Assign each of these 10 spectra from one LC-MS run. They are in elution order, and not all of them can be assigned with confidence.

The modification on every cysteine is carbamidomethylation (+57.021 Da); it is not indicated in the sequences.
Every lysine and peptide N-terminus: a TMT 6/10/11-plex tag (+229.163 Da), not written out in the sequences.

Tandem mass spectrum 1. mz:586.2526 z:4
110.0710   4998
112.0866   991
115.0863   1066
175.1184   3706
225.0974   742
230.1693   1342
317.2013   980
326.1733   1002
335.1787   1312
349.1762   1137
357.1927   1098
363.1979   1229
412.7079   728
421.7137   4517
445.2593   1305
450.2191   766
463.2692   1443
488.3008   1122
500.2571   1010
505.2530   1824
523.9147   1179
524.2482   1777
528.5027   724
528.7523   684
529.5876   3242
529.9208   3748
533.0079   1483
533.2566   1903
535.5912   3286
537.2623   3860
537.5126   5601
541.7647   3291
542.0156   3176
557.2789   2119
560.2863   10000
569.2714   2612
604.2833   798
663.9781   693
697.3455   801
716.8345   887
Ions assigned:
imm H: 110.0710
imm R-NH3: 112.0866
y1: 175.1184
HS internal: 225.0974
cleaved tag: 230.1693
b1: 317.2013
b4++: 349.1762
y6++: 357.1927
y3: 363.1979
y7-H2O++: 412.7079
y7++: 421.7137
b2: 445.2593
y4: 500.2571
y5: 557.2789
b3: 560.2863
y10-H2O++: 569.2714
b4: 697.3455
Hits:
1. SQN[Deamidated]HS[Phospho]RS[Phospho]PSEERGHSTR 0.75
Precursor neutral mass: 2340.981 Da

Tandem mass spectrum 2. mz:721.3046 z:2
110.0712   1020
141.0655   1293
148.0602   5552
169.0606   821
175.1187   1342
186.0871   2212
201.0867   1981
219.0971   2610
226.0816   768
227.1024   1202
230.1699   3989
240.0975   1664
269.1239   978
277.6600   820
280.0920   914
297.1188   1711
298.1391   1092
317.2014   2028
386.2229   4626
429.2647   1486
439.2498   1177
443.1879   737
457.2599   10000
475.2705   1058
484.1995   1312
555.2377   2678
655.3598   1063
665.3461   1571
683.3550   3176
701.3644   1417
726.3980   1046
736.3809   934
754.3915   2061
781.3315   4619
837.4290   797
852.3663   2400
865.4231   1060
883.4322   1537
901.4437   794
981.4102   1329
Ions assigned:
y1: 148.0602
QG internal: 186.0871
y2-H2O: 201.0867
y2: 219.0971
PE internal: 227.1024
cleaved tag: 230.1699
APE internal: 298.1391
b1: 317.2014
b2-H3PO4: 386.2229
y5-H2O: 443.1879
b3-H3PO4: 457.2599
b2: 484.1995
b3: 555.2377
b5-H3PO4: 683.3550
b6-H3PO4: 754.3915
b5: 781.3315
b6: 852.3663
b7-H3PO4: 883.4322
b7: 981.4102
Hits:
1. SS[Phospho]APEAEQGGAE 0.98
Error: -1.8 ppm
Intensity explained: 70%
Cleavages seen: 8 of 11
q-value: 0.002
From protein: Y-box-binding protein 1 (YBX1, P67809)
Residues: 313-324
Protein's organism: Homo sapiens
Precursor neutral mass: 1440.595 Da

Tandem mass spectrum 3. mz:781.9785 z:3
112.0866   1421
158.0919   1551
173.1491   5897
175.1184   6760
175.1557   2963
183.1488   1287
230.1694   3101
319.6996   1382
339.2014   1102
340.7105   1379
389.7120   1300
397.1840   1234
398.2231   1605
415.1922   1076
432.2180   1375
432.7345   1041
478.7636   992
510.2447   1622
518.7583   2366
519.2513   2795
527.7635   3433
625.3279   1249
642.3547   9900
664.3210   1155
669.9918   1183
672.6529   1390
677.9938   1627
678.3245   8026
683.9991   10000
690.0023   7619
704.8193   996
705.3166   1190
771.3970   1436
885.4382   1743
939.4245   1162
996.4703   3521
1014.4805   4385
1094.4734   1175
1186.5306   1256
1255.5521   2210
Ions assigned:
imm R-NH3: 112.0866
y1-NH3: 158.0919
y1: 175.1184
cleaved tag: 230.1694
PIQ internal: 339.2014
y3-NH3: 415.1922
y3: 432.2180
y5-NH3: 625.3279
y5: 642.3547
y6: 771.3970
y7: 885.4382
y8-H2O: 996.4703
y8: 1014.4805
y10: 1186.5306
y11-H3PO4: 1255.5521
Hits:
1. S[Phospho]RS[Phospho]RDS[Phospho]GDENEPIQER 0.75
Precursor neutral mass: 2342.914 Da

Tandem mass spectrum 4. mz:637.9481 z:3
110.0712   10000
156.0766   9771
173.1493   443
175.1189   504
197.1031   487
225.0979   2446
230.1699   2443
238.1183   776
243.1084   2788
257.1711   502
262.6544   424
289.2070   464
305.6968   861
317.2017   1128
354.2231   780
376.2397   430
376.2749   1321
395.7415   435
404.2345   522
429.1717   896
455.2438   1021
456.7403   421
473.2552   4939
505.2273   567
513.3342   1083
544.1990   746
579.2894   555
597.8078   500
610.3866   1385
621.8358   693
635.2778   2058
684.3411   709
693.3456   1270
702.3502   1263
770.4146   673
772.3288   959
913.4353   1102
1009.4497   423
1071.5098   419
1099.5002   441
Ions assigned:
imm H: 110.0712
y1: 156.0766
y2-H2O: 225.0979
cleaved tag: 230.1699
y2: 243.1084
a1: 289.2070
b1: 317.2017
a2: 376.2397
b2: 404.2345
y4: 429.1717
b7-H2O++: 456.7403
b3-H2O: 473.2552
y5: 544.1990
b10-H3PO4++: 579.2894
b12-H3PO4++: 693.3456
Hits:
1. SSSPRGEAS[Phospho]SLN[Deamidated]GESH 0.70
Precursor neutral mass: 1910.822 Da

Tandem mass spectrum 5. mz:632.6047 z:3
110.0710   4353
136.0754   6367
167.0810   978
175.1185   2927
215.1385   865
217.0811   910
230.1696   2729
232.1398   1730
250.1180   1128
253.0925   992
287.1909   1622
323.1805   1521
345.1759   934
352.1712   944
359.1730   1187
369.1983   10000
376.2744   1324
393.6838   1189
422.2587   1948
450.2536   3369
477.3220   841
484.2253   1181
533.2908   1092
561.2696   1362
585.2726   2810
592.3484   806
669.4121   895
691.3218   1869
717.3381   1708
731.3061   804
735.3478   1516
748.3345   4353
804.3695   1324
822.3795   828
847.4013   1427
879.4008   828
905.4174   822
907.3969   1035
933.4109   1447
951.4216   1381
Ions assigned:
imm H: 110.0710
imm Y: 136.0754
y1: 175.1185
SE internal: 217.0811
cleaved tag: 230.1696
y2: 232.1398
DH internal: 253.0925
b1: 287.1909
y3-NH3: 352.1712
y3: 369.1983
a2: 422.2587
b2: 450.2536
y4: 484.2253
b3-H3PO4: 533.2908
y5: 585.2726
y6-NH3: 731.3061
b5-H3PO4: 735.3478
y6: 748.3345
b6-H3PO4: 822.3795
y7: 847.4013
b7-H3PO4: 951.4216
Hits:
1. GYT[Phospho]SDSEVYTDHGR 0.50
2. GYTS[Phospho]DSEVYTDHGR 0.35
3. GYTSDS[Phospho]EVYTDHGR 0.10
From protein: Golgi-specific brefeldin A-resistance guanine nucleotide exchange factor 1 (GBF1, Q92538)
Residues: 1316-1329
Protein's organism: Homo sapiens
Precursor neutral mass: 1894.792 Da

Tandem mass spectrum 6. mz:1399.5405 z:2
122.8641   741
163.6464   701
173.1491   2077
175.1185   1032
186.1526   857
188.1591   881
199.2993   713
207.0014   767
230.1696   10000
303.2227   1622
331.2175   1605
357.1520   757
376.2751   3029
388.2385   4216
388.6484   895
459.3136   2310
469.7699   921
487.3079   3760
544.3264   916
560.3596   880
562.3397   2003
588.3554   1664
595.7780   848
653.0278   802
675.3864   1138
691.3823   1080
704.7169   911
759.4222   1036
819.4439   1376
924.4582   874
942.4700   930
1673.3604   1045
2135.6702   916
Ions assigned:
cleaved tag: 230.1696
a1: 303.2227
b1: 331.2175
y1: 376.2751
b2: 388.2385
a3: 459.3136
b3: 487.3079
y3-H2O: 544.3264
a4: 560.3596
y3: 562.3397
b4: 588.3554
b5: 675.3864
y4: 691.3823
y5: 819.4439
Hits:
1. TGVTST[Phospho]S[Phospho]DS[Phospho]EEEGDDQEGEK 0.65
2. TGVTS[Phospho]TS[Phospho]DS[Phospho]EEEGDDQEGEK 0.05
Precursor neutral mass: 2797.066 Da

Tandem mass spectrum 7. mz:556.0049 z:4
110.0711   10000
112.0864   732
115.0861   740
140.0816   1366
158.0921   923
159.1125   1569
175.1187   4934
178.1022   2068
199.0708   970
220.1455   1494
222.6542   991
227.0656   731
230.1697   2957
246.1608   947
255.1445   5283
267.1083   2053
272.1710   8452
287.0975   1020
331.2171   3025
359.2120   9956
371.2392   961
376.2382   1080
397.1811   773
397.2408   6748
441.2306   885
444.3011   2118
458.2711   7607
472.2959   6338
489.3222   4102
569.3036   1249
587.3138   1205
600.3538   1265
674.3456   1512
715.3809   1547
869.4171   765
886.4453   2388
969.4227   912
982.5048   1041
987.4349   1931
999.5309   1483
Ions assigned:
imm H: 110.0711
imm R-NH3: 112.0864
y1-NH3: 158.0921
y1: 175.1187
cleaved tag: 230.1697
y2-NH3: 255.1445
HE internal: 267.1083
y2: 272.1710
N[Deamidated]GN internal: 287.0975
a1: 331.2171
b1: 359.2120
y3: 371.2392
a2: 444.3011
y4: 458.2711
b2: 472.2959
y5-H2O: 569.3036
y5: 587.3138
b3: 600.3538
y6: 674.3456
b4: 715.3809
b6-NH3: 869.4171
b6: 886.4453
b7-NH3: 982.5048
y9-H3PO4: 987.4349
b7: 999.5309
Hits:
1. EIQN[Deamidated]GNLHES[Phospho]DSESVPR 0.90
Error: +0.3 ppm
Intensity explained: 76%
Cleavages seen: 12 of 16
From protein: Kinectin (KTN1, Q86UP2)
Residues: 66-82
Protein's organism: Homo sapiens
Precursor neutral mass: 2219.990 Da

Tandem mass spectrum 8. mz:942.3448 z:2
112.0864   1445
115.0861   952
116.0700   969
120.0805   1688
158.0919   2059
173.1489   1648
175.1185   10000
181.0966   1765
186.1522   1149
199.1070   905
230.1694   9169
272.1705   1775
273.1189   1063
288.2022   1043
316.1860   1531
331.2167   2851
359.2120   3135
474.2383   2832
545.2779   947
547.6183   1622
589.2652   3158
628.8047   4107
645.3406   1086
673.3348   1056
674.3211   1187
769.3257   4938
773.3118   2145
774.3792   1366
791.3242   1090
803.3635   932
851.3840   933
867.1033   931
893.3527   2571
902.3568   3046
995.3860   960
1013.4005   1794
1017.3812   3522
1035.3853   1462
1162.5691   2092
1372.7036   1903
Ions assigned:
imm R-NH3: 112.0864
imm F: 120.0805
y1-NH3: 158.0919
y1: 175.1185
cleaved tag: 230.1694
y2-NH3: 273.1189
a1: 331.2167
b1: 359.2120
b2: 474.2383
b3: 589.2652
y6: 769.3257
b5-H3PO4: 773.3118
precursor-H3PO4++: 893.3527
b6-H3PO4: 902.3568
y8-H2O: 995.3860
y8: 1013.4005
b7-H3PO4: 1017.3812
Hits:
1. EDDS[Phospho]DEDMSNFDR 0.99
Error: -0.9 ppm
Intensity explained: 63%
Cleavages seen: 6 of 12
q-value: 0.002
From protein: Prostaglandin E synthase 3 (PTGES3, Q15185)
Residues: 110-122
Protein's organism: Homo sapiens
Precursor neutral mass: 1882.675 Da

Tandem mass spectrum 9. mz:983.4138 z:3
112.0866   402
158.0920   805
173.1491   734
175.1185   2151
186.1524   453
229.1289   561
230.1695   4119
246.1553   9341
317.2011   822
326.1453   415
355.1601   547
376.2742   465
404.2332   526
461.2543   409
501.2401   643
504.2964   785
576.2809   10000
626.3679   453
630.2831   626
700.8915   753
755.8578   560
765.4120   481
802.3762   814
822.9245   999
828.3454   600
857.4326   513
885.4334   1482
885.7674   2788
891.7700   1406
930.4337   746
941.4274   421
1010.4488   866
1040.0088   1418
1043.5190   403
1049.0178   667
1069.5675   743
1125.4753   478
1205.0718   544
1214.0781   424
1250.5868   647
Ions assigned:
imm R-NH3: 112.0866
y1-NH3: 158.0920
y1: 175.1185
y2-NH3: 229.1289
cleaved tag: 230.1695
y2: 246.1553
b1: 317.2011
PEQ internal: 355.1601
b2: 404.2332
b3: 461.2543
y5-H3PO4: 501.2401
b4: 576.2809
y6-H3PO4: 630.2831
b9++: 700.8915
b10++: 765.4120
b6: 802.3762
b11++: 822.9245
b12-H3PO4++: 857.4326
b7: 930.4337
b8: 1043.5190
Hits:
1. SSGDPEQIKEDS[Phospho]LS[Phospho]EES[Phospho]ADAR 0.98
Error: +0.5 ppm
Intensity explained: 69%
Cleavages seen: 12 of 20
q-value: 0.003
From protein: Serine/threonine-protein kinase RIO2 (RIOK2, Q9BVS4)
Residues: 369-389
Protein's organism: Homo sapiens
Precursor neutral mass: 2947.220 Da

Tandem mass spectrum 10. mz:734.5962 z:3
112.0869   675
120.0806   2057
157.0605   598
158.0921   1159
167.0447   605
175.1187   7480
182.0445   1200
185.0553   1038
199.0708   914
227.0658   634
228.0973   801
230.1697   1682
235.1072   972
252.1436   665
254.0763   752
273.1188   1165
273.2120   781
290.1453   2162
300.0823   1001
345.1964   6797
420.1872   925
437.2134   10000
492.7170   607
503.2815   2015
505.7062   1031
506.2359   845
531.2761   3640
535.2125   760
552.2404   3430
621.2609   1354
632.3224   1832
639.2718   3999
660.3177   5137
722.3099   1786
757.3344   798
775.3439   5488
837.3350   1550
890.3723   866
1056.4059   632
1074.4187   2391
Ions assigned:
imm R-NH3: 112.0869
imm F: 120.0806
y1-NH3: 158.0921
y1: 175.1187
cleaved tag: 230.1697
y2-NH3: 273.1188
y2: 290.1453
b1: 345.1964
y3-NH3: 420.1872
y3: 437.2134
a2: 503.2815
b2: 531.2761
y4-NH3: 535.2125
y4: 552.2404
y5-H3PO4: 621.2609
a3: 632.3224
b3: 660.3177
b4-H2O: 757.3344
b4: 775.3439
b5: 890.3723
b7-H2O: 1074.4187
Hits:
1. DWEDDSDEDM[Oxidation]S[Phospho]N[Deamidated]FDR 0.90
Error: +2.2 ppm
Intensity explained: 75%
Cleavages seen: 9 of 14
From protein: Prostaglandin E synthase 3 (PTGES3, Q15185)
Residues: 108-122
Protein's organism: Homo sapiens
Precursor neutral mass: 2200.767 Da

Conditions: The sample analysed here came from Homo sapiens. The sample: material: biliary tract cancer cells; strain: KKU-100; time: 15 min; extract: Fe(III)-IMAC phosphopeptide enrichment. Proteolysis: trypsin. Measurements were performed with Q Exactive as the instrument.